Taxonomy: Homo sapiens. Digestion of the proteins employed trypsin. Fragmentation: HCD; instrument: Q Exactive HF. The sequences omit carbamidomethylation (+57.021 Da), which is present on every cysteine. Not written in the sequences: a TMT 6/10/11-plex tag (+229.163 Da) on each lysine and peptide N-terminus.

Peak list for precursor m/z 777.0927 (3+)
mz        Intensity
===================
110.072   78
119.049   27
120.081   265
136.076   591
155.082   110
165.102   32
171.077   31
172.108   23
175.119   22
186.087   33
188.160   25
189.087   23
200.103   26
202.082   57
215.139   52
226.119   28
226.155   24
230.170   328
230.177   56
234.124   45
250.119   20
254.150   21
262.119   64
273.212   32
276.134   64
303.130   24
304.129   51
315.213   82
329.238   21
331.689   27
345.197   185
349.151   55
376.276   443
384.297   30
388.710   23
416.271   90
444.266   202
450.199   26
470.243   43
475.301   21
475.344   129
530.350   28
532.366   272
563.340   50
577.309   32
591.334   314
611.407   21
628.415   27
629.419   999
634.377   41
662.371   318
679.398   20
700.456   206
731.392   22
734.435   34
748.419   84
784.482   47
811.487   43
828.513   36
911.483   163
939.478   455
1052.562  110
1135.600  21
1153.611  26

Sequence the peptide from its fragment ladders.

The precursor has m/z 777.0927 and charge 3+, which gives a neutral mass of 2328.256 Da.

y series, C-terminal end first, starting from the mass of water plus a proton (19.018):
y1 376.276: +357.258 = K(+229.16)
y2 475.344: +99.068 = V
y3 532.366: +57.022 = G
y4 629.419: +97.053 = P
y5 700.456: +71.037 = A
y6 828.513: +128.057 = Q
Between the last y ion and the whole peptide (MH+): 1500.75 = a gap, not read here

The b-ion series, read from the N-terminus, with a start of 1.007 (one proton):
b1 345.197: +344.190 = D with the terminal +229.16
b2 444.266: +99.069 = V
b3 591.334: +147.068 = F
b4 662.371: +71.037 = A
b6 939.478: +277.107 = a gap (could be N + Y, in either order)
b7 1052.562: +113.084 = L/I
b8 1153.611: +101.049 = T

Given the precursor mass, the b ion at 1153.611 and the y ion at 828.513 break bonds that are 348.15 apart: a gap, not read here

The steps fix DVFA<gap 277.107>LT<gap 348.15>QAPGVK, where a mass stands for residues that they leave open. Any L could be I.

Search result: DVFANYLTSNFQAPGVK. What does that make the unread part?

NY accounts for the 277.107 gap (calc. 277.106).
SNF accounts for the 348.15 gap (calc. 348.143).
Peptide mass: 2328.252 Da (calculated).

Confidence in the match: 99%
Interpreted peaks: 120.08 -> F immonium, 136.08 -> Y immonium, 155.08 -> internal-PG, 171.08 -> internal-TS-H2O, 172.11 -> internal-QA-CO, 186.09 -> internal-AN, 189.09 -> internal-TS, 200.10 -> internal-QA, 202.08 -> internal-SN, 215.14 -> internal-LT, 226.12 -> internal-APG, 230.17 -> whole tag, 234.12 -> internal-NF-CO, 254.15 -> internal-PGV, 262.12 -> internal-NF, 276.13 -> internal-FQ, 303.13 -> internal-TSN, 315.21 -> y4 2+, 345.20 -> b1, 349.15 -> internal-ANY, 376.28 -> y1, 416.27 -> a2, 444.27 -> b2, 450.20 -> internal-TSNF, 475.34 -> y2, 532.37 -> y3, 563.34 -> a3, 591.33 -> b3, 611.41 -> y4-H2O, 629.42 -> y4, 634.38 -> a4, 662.37 -> b4, 700.46 -> y5, 811.49 -> y6-NH3, 828.51 -> y6, 911.48 -> a6, 939.48 -> b6, 1052.56 -> b7, 1135.60 -> b8-H2O, 1153.61 -> b8